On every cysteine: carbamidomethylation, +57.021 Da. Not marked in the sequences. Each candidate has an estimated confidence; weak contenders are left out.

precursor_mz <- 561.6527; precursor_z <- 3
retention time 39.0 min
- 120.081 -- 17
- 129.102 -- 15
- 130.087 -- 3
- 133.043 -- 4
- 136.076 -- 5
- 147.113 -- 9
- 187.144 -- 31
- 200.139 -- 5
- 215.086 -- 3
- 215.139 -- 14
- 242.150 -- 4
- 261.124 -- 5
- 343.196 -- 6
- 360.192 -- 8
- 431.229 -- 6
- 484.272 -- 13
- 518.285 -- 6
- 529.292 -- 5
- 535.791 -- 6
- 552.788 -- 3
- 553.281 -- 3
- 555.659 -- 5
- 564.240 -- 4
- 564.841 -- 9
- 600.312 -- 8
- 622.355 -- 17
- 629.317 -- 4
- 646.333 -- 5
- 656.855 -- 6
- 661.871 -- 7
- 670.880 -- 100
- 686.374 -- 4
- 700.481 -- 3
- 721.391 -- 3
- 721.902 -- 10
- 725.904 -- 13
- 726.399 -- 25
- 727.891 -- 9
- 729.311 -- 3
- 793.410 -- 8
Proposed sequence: TLQPDGGSNLLQALKK (highly likely, 90%)
Modifications: none | Mass error: -0.0 ppm | Matched intensity: 61%
Ions assigned:
| m/z | ion |
|---|---|
| 129.102 | y1-H2O |
| 130.087 | y1-NH3 |
| 147.113 | y1 |
| 187.144 | a2 |
| 215.139 | b2 |
| 242.150 | internal LQ |
| 343.196 | b3 |
| 564.841 | y11(2+) |
| 622.355 | y12(2+) |
| 661.871 | y13-H2O(2+) |
| 670.880 | y13(2+) |
| 725.904 | y14-H2O(2+) |
| 726.399 | y14-NH3(2+) |

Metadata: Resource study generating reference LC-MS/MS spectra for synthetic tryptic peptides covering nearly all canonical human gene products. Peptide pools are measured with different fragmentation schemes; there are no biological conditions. The sample: run type: standard. The fragments were produced by HCD. These are synthetic peptides, not a digest.